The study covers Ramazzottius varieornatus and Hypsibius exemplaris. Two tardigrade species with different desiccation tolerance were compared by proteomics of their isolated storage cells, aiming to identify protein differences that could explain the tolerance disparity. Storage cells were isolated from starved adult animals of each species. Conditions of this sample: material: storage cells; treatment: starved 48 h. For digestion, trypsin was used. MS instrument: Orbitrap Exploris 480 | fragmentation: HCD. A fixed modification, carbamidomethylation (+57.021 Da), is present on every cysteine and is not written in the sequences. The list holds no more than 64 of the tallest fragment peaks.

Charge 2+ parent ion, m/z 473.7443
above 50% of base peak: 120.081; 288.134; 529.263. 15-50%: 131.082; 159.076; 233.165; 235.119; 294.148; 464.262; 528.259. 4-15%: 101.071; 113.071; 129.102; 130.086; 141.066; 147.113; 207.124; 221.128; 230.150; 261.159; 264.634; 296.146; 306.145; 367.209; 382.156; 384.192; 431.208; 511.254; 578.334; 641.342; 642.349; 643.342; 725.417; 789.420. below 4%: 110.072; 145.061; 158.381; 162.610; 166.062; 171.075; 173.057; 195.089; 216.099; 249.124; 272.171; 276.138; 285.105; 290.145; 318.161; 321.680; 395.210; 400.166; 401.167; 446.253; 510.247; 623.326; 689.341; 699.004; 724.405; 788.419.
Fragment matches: 147.113 (y1 +K) | 294.148 (y2 +M(+15.99)) | 431.208 (y3 +H) | 528.259 (y4 +P) | 264.634 (y4 2+) | 641.342 (y5 +L) | 788.419 (y6 +F) | 159.076 (b2 +GT) | 306.145 (b3 +F) | 129.102 (y1-H2O) | 130.086 (y1-NH3) | 230.150 (y2-CH4SO) | 276.138 (y2-H2O) | 367.209 (y3-CH4SO) | 464.262 (y4-CH4SO) | 510.247 (y4-H2O) | 141.066 (b2-H2O) | 288.134 (b3-H2O) | 131.082 (a2) | 207.124 (internal-PH-CO) | 221.128 (internal-TF-CO) | 233.165 (internal-FL-CO) | 235.119 (internal-PH) | 249.124 (internal-TF) | 261.159 (internal-FL) | 382.156 (internal-PHM(+15.99)) | 110.072 (H immonium) | 120.081 (F immonium)
Suggested sequence: GTFLPHM(+15.99)K [99%]
Modified residues: oxidation on M7 | Monoisotopic mass: 945.4742 Da | Error: -0.2 ppm | Explained intensity: 70% | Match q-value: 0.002 | Protein's organism: Hypsibius exemplaris